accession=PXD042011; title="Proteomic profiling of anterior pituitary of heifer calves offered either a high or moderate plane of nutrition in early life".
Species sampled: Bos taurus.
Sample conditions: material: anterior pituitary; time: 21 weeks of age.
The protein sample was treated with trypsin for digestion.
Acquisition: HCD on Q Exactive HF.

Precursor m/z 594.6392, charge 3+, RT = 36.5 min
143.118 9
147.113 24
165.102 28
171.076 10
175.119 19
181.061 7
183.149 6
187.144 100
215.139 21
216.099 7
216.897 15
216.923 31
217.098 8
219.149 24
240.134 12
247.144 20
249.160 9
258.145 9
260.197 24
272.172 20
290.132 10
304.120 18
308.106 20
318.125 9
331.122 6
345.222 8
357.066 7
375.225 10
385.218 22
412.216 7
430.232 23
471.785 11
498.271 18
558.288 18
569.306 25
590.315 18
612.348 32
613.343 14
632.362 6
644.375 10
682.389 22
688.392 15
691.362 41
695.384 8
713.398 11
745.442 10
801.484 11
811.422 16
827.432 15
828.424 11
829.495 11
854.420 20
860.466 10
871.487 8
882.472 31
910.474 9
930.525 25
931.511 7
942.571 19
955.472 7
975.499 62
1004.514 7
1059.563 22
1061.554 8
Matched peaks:
| m/z | ion |
|---|---|
| 147.11 | y1 +K |
| 260.20 | y2 +L |
| 375.23 | y3 +D |
| 590.32 | y5 +SQ |
| 691.36 | y6 +T |
| 854.42 | y7 +Y |
| 955.47 | y8 +T |
| 385.22 | b3 +RLD |
| 612.35 | b5 +IN |
| 713.40 | b6 +T |
| 827.43 | b7 +N |
| 695.38 | b6-H2O |
| 910.47 | b8-H2O |
| 331.12 | SQD internal |
Suggested sequence: RLDINTNTYTSQDLK
Confidence: 99%
Competing matches: none close
Mods: none | Elemental formula: C75H124N22O28 | Matched intensity: 22% | Measured neutral mass: 1780.896 Da
Probable co-eluting peptide: FC(cam)AELAPEPR, charge 2, m/z 595.29; its peaks: y1 175.12, y2 272.17, b2 308.11, y4 498.27, y5 569.31, y6 682.39, y8 882.47